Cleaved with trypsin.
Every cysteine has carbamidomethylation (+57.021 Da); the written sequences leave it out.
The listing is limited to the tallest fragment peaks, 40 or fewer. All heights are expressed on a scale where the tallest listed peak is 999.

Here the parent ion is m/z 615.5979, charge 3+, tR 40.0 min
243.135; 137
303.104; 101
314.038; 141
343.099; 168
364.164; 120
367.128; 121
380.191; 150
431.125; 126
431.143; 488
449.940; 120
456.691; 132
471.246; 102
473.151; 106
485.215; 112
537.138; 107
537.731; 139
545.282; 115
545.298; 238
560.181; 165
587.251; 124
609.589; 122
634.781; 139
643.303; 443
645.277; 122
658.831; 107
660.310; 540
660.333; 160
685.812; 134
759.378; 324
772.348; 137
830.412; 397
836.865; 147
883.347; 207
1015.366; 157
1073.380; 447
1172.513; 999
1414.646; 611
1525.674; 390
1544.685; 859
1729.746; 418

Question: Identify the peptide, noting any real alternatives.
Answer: DGEEEIVY(+79.97)AVDFNHK
Conf.: 90%
Lower-ranked matches: DGEEEIY(+79.97)VAVDFNHK, 5%
Two adjacent residues could be the other way round.

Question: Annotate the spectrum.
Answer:
243.135  internal-EI
380.191  y6^2
431.143  b4
471.246  internal-EEIV
545.282  y4
560.181  b5
609.589  parent-H2O^3
643.303  y10^2
660.310  y5
759.378  y6
830.412  y7
836.865  y13^2
1015.366  b8
1172.513  y9
1414.646  y11
1525.674  y12-H2O
1729.746  y14

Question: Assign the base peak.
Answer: Peak at m/z 1172.513, assigned y9: the last 9 residues (VYAVDFNHK), charge 1+.

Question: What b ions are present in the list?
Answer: b4, b5 and b8.